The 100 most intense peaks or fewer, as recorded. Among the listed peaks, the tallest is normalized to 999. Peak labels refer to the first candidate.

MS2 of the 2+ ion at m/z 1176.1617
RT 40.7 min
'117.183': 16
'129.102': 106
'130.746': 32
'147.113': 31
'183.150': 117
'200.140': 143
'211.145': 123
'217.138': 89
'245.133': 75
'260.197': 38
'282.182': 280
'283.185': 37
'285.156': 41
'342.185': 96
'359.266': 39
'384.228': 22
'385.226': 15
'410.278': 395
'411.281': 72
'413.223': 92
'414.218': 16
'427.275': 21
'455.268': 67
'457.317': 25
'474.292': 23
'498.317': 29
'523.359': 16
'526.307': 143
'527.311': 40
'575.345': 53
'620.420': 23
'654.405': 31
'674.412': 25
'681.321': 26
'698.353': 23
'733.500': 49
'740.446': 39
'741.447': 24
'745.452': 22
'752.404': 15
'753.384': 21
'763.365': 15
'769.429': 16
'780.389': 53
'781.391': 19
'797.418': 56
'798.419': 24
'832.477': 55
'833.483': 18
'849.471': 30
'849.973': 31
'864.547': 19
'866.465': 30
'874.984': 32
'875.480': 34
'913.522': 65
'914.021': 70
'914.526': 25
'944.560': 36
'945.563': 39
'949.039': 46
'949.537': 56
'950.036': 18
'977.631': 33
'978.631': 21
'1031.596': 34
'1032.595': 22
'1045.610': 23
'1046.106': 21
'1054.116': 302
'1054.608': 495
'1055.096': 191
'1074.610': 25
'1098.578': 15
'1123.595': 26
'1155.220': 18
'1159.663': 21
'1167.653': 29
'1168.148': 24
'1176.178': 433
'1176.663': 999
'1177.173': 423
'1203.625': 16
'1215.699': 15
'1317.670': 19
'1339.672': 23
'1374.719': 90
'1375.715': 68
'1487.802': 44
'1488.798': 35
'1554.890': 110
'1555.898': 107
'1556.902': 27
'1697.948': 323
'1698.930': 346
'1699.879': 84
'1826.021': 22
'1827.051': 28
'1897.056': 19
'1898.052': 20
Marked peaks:
y(1) +K: 147.11
y(2) +L: 260.20
y(3) +V: 359.27
y(4) +D: 474.29
y(5) +T: 575.35
y(6) +V: 674.41
y(7) +A: 745.45
y(8) +S: 832.48
y(9) +I: 945.56
y(10) +E: 1074.61
y(11) +E: 1203.63
y(12) +N: 1317.67
y(13) +G: 1374.72
y(14) +L: 1487.80
y(16) +PI: 1697.95
y(16)++: 849.47
y(17) +K: 1826.02
y(17)++: 913.52
y(18) +A: 1897.06
y(18)++: 949.04
y(20)++ +PI: 1054.12
b(2) +MI: 245.13
b(3) +P: 342.19
b(4) +I: 455.27
b(5) +A: 526.31
b(6) +K: 654.41
b(8) +PI: 864.55
b(9) +L: 977.63
y(1)-H2O: 129.10
y(20)-NH3++: 1045.61
a(2): 217.14
a(4): 427.28
precursor-NH3++: 1167.65
internal PIA: 282.18
internal PIAK: 410.28
internal PIA M+1: 283.19
internal PIAK M+1: 411.28
b(5) M+1: 527.31
y(8) M+1: 833.48
y(16)++ M+1: 849.97
y(17)++ M+1: 914.02
y(17)++ M+2: 914.53
y(18)++ M+1: 949.54
y(18)++ M+2: 950.04
b(9) M+1: 978.63
y(20)-NH3++ M+1: 1046.11
precursor-NH3++ M+1: 1168.15
y(13) M+1: 1375.72
y(14) M+1: 1488.80
y(18) M+1: 1898.05
Proposed sequence: MIPIAKPILGNEEISAVTDVLK
Match probability: 90%
Modified residues: none
Chemical formula: C106H183N25O32S
Monoisotopic mass: 2350.3182 Da
Source protein: DegT/DnrJ/EryC1/StrS aminotransferase (aspB-like1, Q6M0C0)
Organism: Methanococcus maripaludis
Neutral mass: 2350.309 Da
Residues whose order the peaks leave open: M1-I2, P7-I8
Likely also present: GNLVAENVPLEAISPLYNPTIK, charge 2, m/z 1176.65; its peaks: b(3) 285.16, b(4) 384.23, b(7) 698.35, b(8) 797.42

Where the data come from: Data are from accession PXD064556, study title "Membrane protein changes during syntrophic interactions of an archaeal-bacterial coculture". Species listed for the study: Nitratidesulfovibrio vulgaris str. Hildenborough and Methanococcus maripaludis S2. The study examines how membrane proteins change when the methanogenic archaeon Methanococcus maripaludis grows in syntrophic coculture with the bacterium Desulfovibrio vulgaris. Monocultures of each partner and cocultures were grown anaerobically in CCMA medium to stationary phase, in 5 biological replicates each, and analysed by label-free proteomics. The sample: treatment: monoculture; material: whole cells; medium: CCMA medium, anaerobic, 37 °C; time: stationary phase. Digestion protease: trypsin. Spectra were acquired by HCD fragmentation; the instrument was Orbitrap Exploris 480.